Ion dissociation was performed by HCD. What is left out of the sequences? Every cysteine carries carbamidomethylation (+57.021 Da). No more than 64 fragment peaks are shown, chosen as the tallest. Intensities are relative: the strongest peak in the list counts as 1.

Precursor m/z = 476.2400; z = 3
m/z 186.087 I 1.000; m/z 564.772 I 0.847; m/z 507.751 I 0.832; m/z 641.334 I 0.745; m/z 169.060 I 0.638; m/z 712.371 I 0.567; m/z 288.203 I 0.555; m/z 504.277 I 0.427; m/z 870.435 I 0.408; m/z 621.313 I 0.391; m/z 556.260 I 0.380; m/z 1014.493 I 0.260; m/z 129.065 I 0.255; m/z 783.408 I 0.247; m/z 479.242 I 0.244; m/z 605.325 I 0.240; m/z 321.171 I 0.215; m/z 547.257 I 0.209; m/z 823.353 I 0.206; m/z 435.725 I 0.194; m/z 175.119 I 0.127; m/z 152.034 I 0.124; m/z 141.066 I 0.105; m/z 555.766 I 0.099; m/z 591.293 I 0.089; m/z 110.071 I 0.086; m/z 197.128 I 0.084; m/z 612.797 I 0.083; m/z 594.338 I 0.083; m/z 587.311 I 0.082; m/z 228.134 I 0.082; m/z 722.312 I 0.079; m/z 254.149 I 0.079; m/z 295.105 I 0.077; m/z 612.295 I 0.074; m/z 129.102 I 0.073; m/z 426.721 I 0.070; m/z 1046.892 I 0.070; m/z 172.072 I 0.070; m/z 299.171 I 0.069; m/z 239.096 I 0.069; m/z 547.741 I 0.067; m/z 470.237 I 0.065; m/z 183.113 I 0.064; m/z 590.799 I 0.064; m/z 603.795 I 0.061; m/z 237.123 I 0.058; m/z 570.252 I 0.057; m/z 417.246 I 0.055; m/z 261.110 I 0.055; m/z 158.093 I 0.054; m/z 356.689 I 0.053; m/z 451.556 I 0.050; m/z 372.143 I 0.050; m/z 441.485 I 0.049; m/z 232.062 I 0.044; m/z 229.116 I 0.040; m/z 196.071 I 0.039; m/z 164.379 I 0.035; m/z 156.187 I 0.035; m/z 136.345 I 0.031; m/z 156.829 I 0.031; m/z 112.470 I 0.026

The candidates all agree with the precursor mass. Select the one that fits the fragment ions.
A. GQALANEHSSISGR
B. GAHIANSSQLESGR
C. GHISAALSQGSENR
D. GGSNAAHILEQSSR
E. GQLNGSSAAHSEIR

E. The number of matched b and y ions is 3 for A, 2 for B, 1 for C, 1 for D and 20 for E.

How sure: confident, 99%
Fragment matches: [(186.087, "b2"), (564.772, "y11++"), (507.751, "y10++"), (641.334, "y5"), (169.060, "b2-NH3"), (712.371, "y6"), (288.203, "y2"), (504.277, "y4"), (870.435, "y8"), (621.313, "y12++"), (556.260, "y11-NH3++"), (1014.493, "y10"), (783.408, "y7"), (479.242, "y9++"), (321.171, "y5++"), (435.725, "y8++"), (175.119, "y1"), (555.766, "y11-H2O++"), (110.071, "imm. H"), (612.797, "y12-NH3++"), (228.134, "int(LN)"), (426.721, "y8-H2O++"), (172.072, "int(NG)"), (299.171, "b3"), (470.237, "b5"), (570.252, "b12++"), (417.246, "y3"), (158.093, "a2"), (356.689, "y6++")]